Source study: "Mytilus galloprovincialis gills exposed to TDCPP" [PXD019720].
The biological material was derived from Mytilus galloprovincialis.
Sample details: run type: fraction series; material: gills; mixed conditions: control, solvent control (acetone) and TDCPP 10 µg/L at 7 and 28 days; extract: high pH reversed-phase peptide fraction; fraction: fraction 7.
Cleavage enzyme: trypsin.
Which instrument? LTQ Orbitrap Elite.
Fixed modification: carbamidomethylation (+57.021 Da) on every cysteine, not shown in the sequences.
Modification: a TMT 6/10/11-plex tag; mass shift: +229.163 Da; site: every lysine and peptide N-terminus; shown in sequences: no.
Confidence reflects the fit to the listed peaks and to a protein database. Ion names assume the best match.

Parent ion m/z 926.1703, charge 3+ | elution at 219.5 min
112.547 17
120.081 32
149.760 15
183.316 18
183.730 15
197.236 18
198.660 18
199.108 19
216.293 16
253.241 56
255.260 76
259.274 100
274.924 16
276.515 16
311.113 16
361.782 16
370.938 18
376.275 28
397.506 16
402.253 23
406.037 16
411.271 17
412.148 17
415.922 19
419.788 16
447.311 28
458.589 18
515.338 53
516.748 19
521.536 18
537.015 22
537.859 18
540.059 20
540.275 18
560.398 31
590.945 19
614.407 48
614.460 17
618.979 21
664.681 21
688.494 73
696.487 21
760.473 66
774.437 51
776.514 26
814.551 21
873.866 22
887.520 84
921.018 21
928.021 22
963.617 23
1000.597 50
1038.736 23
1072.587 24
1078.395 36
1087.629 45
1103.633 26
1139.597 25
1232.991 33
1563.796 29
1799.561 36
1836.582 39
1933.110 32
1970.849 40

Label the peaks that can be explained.
y1 (376.275), b2 (402.253), y2 (447.311), b3 (515.338), internal PTNNI (540.275), y3 (560.398), b4 (614.407), y5 (760.473), b5 (774.437), b6 (887.520), b7 (1000.597), b8 (1087.629)

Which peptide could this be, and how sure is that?
1. TALVCLLSMGSDPTNNIEALAK	0.99

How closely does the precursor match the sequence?
theoretical_mz=926.1712; error=-0.9 ppm.

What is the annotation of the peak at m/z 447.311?
The annotation at m/z 447.311 is y2, which stands for the last 2 residues (AK), charge 1+.

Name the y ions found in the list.
y1, y2, y3 and y5.